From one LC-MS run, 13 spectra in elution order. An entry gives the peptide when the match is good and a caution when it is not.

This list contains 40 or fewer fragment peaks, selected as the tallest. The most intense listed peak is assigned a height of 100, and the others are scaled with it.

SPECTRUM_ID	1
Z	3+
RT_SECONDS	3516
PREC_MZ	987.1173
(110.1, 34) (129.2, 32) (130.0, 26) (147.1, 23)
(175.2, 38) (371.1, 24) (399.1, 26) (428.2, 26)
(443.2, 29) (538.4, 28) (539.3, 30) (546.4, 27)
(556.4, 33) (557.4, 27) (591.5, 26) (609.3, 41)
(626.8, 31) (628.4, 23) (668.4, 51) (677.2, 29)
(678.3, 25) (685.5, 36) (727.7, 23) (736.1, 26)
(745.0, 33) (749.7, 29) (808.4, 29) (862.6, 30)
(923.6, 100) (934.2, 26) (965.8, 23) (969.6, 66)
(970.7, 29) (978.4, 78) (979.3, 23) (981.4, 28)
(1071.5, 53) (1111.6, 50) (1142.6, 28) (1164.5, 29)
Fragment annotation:
y(1) 147.1
y(8)++ 443.2
y(10) 1111.6
y(10)++ 556.4
b(7) 808.4
b(11)++ 626.8
b(12)++ 677.2
y(1)-H2O 129.2
y(11)-H2O 1164.5
prec-H2O+++ 981.4
immonium H 110.1
Proposed peptides:
* [Delta:H(2)C(2)]-KGGSEWHGSWNTYFNAPEHKDEGATK	25%

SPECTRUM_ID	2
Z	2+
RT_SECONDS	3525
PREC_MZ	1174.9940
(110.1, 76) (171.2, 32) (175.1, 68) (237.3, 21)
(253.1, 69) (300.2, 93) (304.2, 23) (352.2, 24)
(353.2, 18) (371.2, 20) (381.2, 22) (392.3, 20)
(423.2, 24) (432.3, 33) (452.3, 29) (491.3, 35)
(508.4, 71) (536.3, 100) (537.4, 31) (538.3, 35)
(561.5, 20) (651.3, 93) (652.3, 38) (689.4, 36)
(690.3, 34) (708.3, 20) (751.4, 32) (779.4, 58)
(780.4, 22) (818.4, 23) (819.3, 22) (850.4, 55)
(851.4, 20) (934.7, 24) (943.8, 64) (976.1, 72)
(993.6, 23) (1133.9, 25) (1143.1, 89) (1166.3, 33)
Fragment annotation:
y(1) 175.1
y(2) 304.2
y(3) 432.3
y(4) 561.5
y(16)++ 976.1
b(2) 171.2
b(3) 300.2
b(5) 536.3
b(6) 651.3
b(7) 708.3
b(8) 779.4
b(9) 850.4
b(4)-H2O 381.2
a(4) 371.2
a(8) 751.4
prec-H2O++ 1166.3
immonium H 110.1
b(5) iso1 537.4
b(6) iso1 652.3
b(8) iso1 780.4
b(9) iso1 851.4
Proposed peptides:
* IGEVHDGAATM[Oxidation]DWMEQ[Deamidated]EQER	35%
* IGEVHDGAATMDWM[Oxidation]EQ[Deamidated]EQER	30%
* IGEVHDGAATM[Oxidation]DWMEQEQER isolated at M+1	25%

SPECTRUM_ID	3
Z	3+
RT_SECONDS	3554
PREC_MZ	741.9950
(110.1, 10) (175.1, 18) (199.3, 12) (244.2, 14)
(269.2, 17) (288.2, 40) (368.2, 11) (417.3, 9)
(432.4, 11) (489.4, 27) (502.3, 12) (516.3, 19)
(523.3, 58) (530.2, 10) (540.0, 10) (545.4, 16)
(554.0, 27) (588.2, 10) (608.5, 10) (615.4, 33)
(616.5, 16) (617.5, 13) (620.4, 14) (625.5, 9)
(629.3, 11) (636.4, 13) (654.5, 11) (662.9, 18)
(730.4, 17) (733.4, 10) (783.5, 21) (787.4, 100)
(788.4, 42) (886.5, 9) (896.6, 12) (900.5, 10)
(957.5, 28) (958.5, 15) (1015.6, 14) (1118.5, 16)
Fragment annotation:
y(1) 175.1
y(2) 288.2
y(3) 417.3
y(4) 516.3
y(5) 615.4
y(6) 730.4
y(7) 787.4
y(8) 900.5
y(9) 957.5
b(2) 269.2
b(3) 368.2
b(7)++ 432.4
b(11)++ 662.9
b(9)-H2O++ 545.4
immonium H 110.1
y(5) iso1 616.5
y(7) iso1 788.4
y(9) iso1 958.5
Proposed peptides:
* MHVHDENN[Deamidated]EC[Carbamidomethyl]GIGDVVEIR	50%
* MHVHDEN[Deamidated]NEC[Carbamidomethyl]GIGDVVEIR	35%

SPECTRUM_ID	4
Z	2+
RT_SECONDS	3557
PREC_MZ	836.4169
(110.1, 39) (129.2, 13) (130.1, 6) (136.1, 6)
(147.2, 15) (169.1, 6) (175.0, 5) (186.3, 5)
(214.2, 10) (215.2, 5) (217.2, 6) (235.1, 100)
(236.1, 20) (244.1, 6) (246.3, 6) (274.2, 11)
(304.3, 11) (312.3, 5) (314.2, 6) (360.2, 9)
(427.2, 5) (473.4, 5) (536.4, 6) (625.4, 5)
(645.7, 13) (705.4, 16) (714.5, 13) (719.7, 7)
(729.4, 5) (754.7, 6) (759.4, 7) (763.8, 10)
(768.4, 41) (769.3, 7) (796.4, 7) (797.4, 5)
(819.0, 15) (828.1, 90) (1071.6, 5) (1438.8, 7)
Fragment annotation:
y(1) 147.2
y(2) 246.3
y(3) 360.2
y(4) 473.4
y(7) 796.4
b(2) 235.1
b(14)++ 763.8
y(1)-H2O 129.2
b(2)-H2O 217.2
b(3)-H2O 304.3
b(7)-H2O 759.4
a(5) 536.4
y(7) iso1 797.4
Proposed peptides:
* HPSEIVNVGDEINVK, carrying a sodium ion in place of a proton (+21.982 Da) at an undetermined site	40%

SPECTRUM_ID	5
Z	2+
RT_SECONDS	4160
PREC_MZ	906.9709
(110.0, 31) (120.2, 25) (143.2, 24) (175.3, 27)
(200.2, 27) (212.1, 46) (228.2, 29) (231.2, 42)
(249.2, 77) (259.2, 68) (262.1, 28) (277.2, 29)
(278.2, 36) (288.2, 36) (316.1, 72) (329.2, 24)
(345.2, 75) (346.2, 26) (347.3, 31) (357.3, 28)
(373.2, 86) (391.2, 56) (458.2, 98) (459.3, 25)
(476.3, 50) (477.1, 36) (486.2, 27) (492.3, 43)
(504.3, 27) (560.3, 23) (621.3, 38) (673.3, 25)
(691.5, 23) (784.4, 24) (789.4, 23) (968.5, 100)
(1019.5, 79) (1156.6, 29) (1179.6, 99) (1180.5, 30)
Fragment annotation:
y(1) 175.3
y(2) 288.2
y(3) 345.2
y(9) 1019.5
y(10) 1156.6
b(2) 231.2
immonium H 110.0
Proposed peptides:
* MVVTLIHPIAM[Dioxidation]DDGLR	30%

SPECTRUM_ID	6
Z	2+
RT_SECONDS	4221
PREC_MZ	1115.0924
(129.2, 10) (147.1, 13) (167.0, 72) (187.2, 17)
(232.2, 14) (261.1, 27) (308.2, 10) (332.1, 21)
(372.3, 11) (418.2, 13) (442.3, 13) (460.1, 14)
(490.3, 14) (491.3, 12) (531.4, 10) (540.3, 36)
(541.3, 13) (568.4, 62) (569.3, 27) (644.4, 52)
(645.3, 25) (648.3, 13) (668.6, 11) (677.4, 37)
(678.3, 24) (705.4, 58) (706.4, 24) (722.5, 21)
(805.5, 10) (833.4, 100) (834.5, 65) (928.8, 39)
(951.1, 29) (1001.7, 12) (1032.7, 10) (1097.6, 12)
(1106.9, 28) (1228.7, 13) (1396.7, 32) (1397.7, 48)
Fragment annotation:
y(2) 232.2
y(4) 418.2
y(5) 531.4
y(6) 644.4
y(10) 1032.7
y(12) 1228.7
y(14) 1396.7
y(17)++ 928.8
b(2) 261.1
b(4) 568.4
b(5) 705.4
b(6) 833.4
a(4) 540.3
a(6) 805.5
a(5) or b(12)-H2O++ 677.4
b(4) iso1 569.3
y(6) iso1 645.3
b(5) iso1 706.4
b(6) iso1 834.5
Proposed peptides:
* LFIH[Carbamidomethyl]HQPAPVSSVDLLGEGR	65%
* LFIHH[Carbamidomethyl]QPAPVSSVDLLGEGR	5%

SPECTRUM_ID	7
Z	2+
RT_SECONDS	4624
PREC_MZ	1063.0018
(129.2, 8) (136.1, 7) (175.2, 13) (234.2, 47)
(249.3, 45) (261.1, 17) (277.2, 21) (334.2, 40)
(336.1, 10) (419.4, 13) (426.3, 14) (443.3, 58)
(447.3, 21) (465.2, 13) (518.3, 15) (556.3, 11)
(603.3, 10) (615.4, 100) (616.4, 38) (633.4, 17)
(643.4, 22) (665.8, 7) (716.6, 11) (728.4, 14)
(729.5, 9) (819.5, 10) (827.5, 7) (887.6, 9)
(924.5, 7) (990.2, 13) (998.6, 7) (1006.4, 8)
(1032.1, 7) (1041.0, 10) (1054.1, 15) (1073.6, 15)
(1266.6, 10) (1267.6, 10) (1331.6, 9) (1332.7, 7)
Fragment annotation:
y(1) 175.2
y(4) 443.3
y(5) 556.3
y(6) 643.4
y(8) 887.6
y(10) 1073.6
b(2) 277.2
b(3) 334.2
b(4) 447.3
b(5) 518.3
b(6) 633.4
b(8) 924.5
y(4)-NH3 426.3
y(9)-H2O 998.6
b(6)-H2O 615.4
a(2) 249.3
a(4) 419.4
prec-H2O++ 1054.1
b(6)-H2O iso1 616.4
Proposed peptides:
* [Delta:H(2)C(2)]-IHGLADC[Carbamidomethyl]MQGEMISLPGNR	85%

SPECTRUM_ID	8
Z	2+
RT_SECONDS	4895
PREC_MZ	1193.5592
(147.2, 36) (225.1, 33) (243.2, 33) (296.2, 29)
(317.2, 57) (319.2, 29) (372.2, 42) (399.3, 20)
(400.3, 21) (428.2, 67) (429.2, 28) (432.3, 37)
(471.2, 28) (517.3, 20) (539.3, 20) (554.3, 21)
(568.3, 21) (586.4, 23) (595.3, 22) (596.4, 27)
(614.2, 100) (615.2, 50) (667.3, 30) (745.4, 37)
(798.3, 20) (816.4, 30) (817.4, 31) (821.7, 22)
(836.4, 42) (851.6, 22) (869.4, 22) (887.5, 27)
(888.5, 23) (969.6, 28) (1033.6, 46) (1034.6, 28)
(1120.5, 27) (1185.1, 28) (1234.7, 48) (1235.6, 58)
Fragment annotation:
y(1) 147.2
y(3) 317.2
y(4) 432.3
y(5) 595.3
y(8) 836.4
y(12) 1234.7
y(17)++ 821.7
b(2) 243.2
b(4) 428.2
b(5) 614.2
b(6) 745.4
b(7) 816.4
b(8) 887.5
b(2)-H2O 225.1
b(3)-H2O 296.2
b(5)-H2O 596.4
b(7)-H2O 798.3
b(8)-H2O 869.4
a(4) 400.3
a(5) 586.4
y(11)-NH3 or b(22)++ 1120.5
b(5) iso1 615.2
Proposed peptides:
* [Acetyl]-LSANWMAAAGHPGEDAGLYDAVK	85%

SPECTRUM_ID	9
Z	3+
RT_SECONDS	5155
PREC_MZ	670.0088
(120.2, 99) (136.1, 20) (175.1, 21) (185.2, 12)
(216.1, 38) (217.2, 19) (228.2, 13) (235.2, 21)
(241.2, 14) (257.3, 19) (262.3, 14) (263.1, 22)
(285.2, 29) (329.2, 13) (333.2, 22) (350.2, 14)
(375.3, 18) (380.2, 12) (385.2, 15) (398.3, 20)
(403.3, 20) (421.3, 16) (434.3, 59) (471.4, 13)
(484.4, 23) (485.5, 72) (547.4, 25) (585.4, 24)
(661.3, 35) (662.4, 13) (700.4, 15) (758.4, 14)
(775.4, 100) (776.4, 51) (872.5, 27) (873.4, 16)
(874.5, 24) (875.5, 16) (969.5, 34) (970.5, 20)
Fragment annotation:
y(1) 175.1
y(3) 333.2
y(4) 434.3
y(5) 547.4
y(6) 661.3
y(7) 775.4
y(8) 874.5
b(2) 263.1
b(3) 350.2
b(4) 421.3
y(2)-H2O 228.2
b(4)-H2O 403.3
a(2) 235.2
immonium F 120.2
y(6) iso1 662.4
y(7) iso1 776.4
y(8) iso1 875.5
Proposed peptides:
* FN[Deamidated]SAITNLGNTVNNLTSAR	95%

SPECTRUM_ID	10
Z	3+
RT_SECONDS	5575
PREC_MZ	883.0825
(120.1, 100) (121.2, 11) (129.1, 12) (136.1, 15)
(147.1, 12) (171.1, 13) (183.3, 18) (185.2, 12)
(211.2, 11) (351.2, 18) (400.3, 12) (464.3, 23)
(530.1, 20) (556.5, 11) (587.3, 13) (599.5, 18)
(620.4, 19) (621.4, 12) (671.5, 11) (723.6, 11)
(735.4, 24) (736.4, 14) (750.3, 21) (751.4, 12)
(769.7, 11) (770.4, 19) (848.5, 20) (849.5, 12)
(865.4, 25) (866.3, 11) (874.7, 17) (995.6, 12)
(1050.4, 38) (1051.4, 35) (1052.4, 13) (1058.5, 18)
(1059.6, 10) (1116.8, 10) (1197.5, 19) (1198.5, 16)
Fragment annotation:
y(1) 147.1
y(3) 351.2
y(4) 464.3
y(6) 620.4
y(7) 735.4
y(8) 848.5
y(10) 1058.5
y(10)++ 530.1
b(7) 865.4
b(9) 1050.4
b(10) 1197.5
b(10)++ 599.5
b(12)++ 723.6
y(1)-H2O 129.1
immonium F 120.1
immonium Y 136.1
y(7) iso1 736.4
y(8) iso1 849.5
b(7) iso1 866.3
y(10) iso1 1059.6
b(10) iso1 1198.5
Proposed peptides:
* [Carbamyl]-DRGDTYNGQFFTSGPLIDGVLGM[Oxidation]K	65%

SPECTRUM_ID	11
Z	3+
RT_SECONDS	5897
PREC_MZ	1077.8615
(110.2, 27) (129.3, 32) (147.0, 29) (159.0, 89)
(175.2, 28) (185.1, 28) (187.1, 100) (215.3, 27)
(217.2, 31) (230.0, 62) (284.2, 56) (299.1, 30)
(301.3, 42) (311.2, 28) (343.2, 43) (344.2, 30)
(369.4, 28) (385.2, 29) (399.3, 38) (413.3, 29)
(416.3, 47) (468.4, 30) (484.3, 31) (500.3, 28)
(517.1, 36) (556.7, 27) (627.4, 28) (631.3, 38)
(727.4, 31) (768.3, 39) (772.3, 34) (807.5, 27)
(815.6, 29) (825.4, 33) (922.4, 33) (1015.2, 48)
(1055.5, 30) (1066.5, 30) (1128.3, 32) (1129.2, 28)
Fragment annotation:
y(1) 147.0
y(2) 284.2
y(3) 413.3
y(4) 484.3
y(5) 631.3
y(6) 768.3
y(6)++ 385.2
y(7) 825.4
y(9) 1066.5
y(14)++ 815.6
y(16)++ 922.4
y(20)++ 1128.3
b(2) 187.1
b(3) 301.3
b(4) 416.3
b(5) 517.1
a(2) 159.0
immonium H 110.2
Proposed peptides:
* DANDTGSTDVQVALLTAQINHLQGHFAEHK isolated at M+1	35%
* DANDTGSTDVQVALLTAQIN[Deamidated]HLQGHFAEHK	25%
* DANDTGSTDVQ[Deamidated]VALLTAQINHLQGHFAEHK	15%
* DANDTGSTDVQVALLTAQ[Deamidated]INHLQGHFAEHK	10%

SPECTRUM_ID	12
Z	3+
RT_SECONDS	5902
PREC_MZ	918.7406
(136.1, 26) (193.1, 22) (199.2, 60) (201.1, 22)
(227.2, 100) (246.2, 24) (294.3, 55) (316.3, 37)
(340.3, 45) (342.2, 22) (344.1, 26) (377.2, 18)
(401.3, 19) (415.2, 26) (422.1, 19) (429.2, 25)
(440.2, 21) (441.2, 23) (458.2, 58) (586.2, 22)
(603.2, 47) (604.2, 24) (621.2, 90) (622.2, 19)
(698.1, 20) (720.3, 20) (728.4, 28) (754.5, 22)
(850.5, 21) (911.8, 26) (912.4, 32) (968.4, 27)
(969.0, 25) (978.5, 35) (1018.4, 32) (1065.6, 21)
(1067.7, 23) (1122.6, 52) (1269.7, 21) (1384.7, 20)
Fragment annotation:
y(2) 294.3
y(6) 728.4
y(8) 978.5
y(12)++ 698.1
y(13)++ 754.5
y(16)++ 911.8
y(17)++ 968.4
y(18)++ 1018.4
y(19)++ 1067.7
b(3) 344.1
b(4) 458.2
b(5) 621.2
b(6) 720.3
b(4)-H2O 440.2
b(4)-NH3 441.2
b(5)-H2O 603.2
a(2) 201.1
a(3) 316.3
immonium Y 136.1
b(5) iso1 622.2
Proposed peptides:
* [Acetyl]-EGDNYVVLSDILGDEDHLGDM[Oxidation]DFK	35%

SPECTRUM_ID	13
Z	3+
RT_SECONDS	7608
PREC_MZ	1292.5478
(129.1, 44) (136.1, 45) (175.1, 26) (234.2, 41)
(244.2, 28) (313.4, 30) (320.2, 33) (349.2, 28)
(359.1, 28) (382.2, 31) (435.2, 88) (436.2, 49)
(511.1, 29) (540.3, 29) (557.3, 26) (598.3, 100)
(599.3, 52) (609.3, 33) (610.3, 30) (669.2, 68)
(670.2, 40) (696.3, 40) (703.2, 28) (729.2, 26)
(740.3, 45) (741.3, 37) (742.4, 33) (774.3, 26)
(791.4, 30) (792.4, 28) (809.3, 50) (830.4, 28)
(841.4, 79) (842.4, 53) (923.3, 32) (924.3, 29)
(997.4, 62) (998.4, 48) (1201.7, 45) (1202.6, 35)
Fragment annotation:
y(2) 234.2
y(3) 349.2
y(3)++ 175.1
y(4) 436.2
y(5) 599.3
y(8) 842.4
y(10) 998.4
y(12) 1202.6
b(5) 609.3
b(6) 696.3
b(7) 809.3
b(8) 923.3
y(1)-H2O 129.1
immonium Y 136.1
Proposed peptides:
* NQDNHSINSQNGDGVGYTM[Oxidation]AYEFDGFGVTAAYSN[Deamidated]SK	50%
* NQDNHSINSQN[Deamidated]GDGVGYTM[Oxidation]AYEFDGFGVTAAYSNSK	15%
* N[Deamidated]QDNHSINSQNGDGVGYTM[Oxidation]AYEFDGFGVTAAYSNSK	10%
* NQ[Deamidated]DNHSINSQNGDGVGYTM[Oxidation]AYEFDGFGVTAAYSNSK	5%

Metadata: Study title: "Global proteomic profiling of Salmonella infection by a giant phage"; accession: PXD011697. Protein cleavage by trypsin. Data acquired on Orbitrap Fusion Lumos. The fragment scans are low resolution (about ±0.5 m/z).